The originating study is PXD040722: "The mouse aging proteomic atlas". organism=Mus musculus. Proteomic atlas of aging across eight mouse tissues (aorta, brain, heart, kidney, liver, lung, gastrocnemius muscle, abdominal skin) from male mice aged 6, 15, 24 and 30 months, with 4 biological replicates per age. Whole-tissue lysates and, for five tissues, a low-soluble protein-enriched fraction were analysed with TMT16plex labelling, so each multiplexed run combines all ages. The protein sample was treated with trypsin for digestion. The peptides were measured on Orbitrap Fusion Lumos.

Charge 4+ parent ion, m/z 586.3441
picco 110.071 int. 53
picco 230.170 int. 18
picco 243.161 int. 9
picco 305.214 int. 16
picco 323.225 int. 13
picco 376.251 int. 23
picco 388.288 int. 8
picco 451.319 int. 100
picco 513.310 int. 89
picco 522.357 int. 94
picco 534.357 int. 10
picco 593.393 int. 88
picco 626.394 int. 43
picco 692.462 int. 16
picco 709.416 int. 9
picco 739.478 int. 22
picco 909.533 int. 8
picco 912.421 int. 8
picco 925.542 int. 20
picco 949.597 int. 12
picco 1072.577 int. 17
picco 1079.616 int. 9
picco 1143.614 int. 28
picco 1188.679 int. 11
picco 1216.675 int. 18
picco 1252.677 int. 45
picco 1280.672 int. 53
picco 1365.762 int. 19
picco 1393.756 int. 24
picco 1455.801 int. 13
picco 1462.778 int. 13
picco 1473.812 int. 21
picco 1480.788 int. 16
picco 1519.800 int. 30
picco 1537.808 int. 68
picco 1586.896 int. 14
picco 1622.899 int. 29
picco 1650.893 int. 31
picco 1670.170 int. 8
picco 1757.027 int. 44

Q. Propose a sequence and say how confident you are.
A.
#1 (tmtpro)-AHLLADM(ox)AHISGLVAAK(tmtpro) 99%

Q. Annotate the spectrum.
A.
imm H	110.071
cleaved tag	305.214
b1	376.251
y1	451.319
b2	513.310
y2	522.357
y3	593.393
b3	626.394
y4	692.462
y11++	709.416
b4	739.478
b6	925.542
y7	949.597
b7	1072.577
b8-CH4SO	1079.616
b8	1143.614
b9-CH4SO	1216.675
a9	1252.677
b9	1280.672
a10	1365.762
b10	1393.756
b11-H2O	1462.778
b12-CH4SO	1473.812
b11	1480.788
b12-H2O	1519.800
b12	1537.808
b13-CH4SO	1586.896
a13	1622.899
b13	1650.893

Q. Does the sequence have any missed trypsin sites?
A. No.

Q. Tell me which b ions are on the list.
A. b1, b2, b3, b4, b6, b7, b8, b9, b10, b11, b12 and b13.

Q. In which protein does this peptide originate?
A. Serine hydroxymethyltransferase, mitochondrial (Shmt2, Q9CZN7), residues 246 to 262.